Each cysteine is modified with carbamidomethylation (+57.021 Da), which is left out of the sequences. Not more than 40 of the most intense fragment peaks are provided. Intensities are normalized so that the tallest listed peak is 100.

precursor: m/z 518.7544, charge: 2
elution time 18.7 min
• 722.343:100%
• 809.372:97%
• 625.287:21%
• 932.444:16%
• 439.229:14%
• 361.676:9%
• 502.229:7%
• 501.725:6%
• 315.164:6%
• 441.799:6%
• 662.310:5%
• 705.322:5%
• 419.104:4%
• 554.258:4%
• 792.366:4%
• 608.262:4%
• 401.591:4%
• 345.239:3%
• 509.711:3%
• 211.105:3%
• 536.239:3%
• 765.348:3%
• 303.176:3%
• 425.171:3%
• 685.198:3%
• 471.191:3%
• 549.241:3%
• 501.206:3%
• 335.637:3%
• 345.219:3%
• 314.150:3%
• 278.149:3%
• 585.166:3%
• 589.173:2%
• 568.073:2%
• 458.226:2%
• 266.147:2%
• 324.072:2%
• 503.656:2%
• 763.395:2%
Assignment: NISPADTYR (99%)
Calculated monoisotopic mass: 1035.4985 Da
Error: -4.1 ppm
Intensity explained: 71%
Cleavages seen: 5 of 8
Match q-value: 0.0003
Protein: NACHT domain-containing protein (A0A3Q1MRD1)
Organism: Bos taurus
Assigned peaks: {"211.105": "b2-NH3", "315.164": "b3", "361.676": "y6++", "439.229": "y3", "536.239": "y4-H2O", "554.258": "y4", "608.262": "y5-NH3", "625.287": "y5", "705.322": "y6-NH3", "722.343": "y6", "809.372": "y7"}

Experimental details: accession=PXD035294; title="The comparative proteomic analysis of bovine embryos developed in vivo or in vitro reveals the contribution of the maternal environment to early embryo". Sample organism: Bos taurus. The protease used was trypsin. Acquisition instrument: timsTOF.